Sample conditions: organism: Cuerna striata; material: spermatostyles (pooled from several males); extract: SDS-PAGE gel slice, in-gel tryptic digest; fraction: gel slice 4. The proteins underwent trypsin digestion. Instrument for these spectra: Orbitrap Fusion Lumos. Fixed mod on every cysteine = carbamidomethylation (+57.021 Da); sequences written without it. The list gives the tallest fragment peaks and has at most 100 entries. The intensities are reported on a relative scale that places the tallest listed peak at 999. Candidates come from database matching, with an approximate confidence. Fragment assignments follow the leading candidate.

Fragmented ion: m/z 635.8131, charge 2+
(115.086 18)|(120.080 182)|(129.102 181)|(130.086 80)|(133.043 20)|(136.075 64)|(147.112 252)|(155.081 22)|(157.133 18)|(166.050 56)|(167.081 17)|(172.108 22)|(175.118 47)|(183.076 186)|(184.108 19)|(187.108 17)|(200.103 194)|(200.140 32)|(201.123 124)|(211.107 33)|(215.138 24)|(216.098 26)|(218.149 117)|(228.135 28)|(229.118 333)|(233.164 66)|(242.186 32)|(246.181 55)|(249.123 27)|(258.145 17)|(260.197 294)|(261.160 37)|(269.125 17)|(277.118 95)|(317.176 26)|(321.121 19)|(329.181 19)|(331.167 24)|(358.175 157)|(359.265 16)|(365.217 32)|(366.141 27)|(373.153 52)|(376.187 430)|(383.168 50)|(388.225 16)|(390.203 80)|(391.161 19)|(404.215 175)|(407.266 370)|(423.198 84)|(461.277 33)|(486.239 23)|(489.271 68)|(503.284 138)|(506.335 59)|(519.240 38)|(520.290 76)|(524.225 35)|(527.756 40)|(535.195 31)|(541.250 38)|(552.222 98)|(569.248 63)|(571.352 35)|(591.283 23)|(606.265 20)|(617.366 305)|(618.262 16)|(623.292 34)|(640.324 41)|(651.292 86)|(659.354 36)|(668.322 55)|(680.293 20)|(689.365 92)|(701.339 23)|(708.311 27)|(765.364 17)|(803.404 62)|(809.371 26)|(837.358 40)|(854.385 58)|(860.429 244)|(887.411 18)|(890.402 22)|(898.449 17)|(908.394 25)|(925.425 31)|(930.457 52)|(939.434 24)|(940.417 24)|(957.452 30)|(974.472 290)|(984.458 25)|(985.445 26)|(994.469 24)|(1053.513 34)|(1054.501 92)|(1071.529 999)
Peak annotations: y1 = 147.112; y2 = 218.149; y4 = 404.215; y5 = 503.284; y6 = 689.365; y7 = 803.404; y8 = 860.429; y9 = 974.472; y10 = 1071.529; b2 = 200.103; y1-H2O = 129.102; y1-NH3 = 130.086; y2-H2O = 200.140; y2-NH3 = 201.123; y3-H2O = 329.181; y9-NH3 = 957.452; y10-H2O = 1053.513; y10-NH3 = 1054.501; y10-NH3²⁺ = 527.756; y11-H2O²⁺ = 591.283; b2-NH3 = 183.076; a2 = 172.108; int PNG = 269.125; int PNGN = 383.168; int PNGNW = 569.248
Rank 1: AQPNGNWVGEAK, probability 99%
Chemical formula: C55H83N17O18
Bonds covered: 9 of 11
Order taken from the database: A1-Q2, G9-E10